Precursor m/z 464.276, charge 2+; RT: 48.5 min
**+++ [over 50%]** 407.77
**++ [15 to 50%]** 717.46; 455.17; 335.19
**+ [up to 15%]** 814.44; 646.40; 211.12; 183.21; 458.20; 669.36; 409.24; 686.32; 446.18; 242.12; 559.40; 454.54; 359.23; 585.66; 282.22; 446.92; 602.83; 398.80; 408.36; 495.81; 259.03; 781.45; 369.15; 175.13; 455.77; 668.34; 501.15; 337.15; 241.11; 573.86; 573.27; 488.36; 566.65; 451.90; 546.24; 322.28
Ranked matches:
* LPASAEVLK (confidence 99%)
Monoisotopic mass: 926.5437 Da | Matched intensity: 70% | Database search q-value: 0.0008 | From protein: CSC1/OSCA1-like cytosolic domain-containing protein (AB1Y20_010460, A0AB34IPL9) | Measured neutral mass: 926.537 Da
Annotation:
  559.40 y5
  646.40 y6 +S
  717.46 y7 +A
  814.44 y8 +P
  407.77 y8^2+
  211.12 b2 +LP
  282.22 b3 +A
  369.15 b4 +S
  668.34 b7 +AEV
  781.45 b8 +L
  242.12 y2-18
  183.21 a2
  455.17 parent-18^2+

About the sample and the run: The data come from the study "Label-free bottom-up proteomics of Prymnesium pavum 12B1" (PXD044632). Sample from Prymnesium parvum. The sample: strain: 12B1; material: lyophilized cell pellet; extract: tryptic peptides (urea/SDS lysate). Proteins were subjected to digestion with trypsin. These are CID spectra acquired on Orbitrap Fusion. Expect fragment mass errors of up to 0.5 m/z.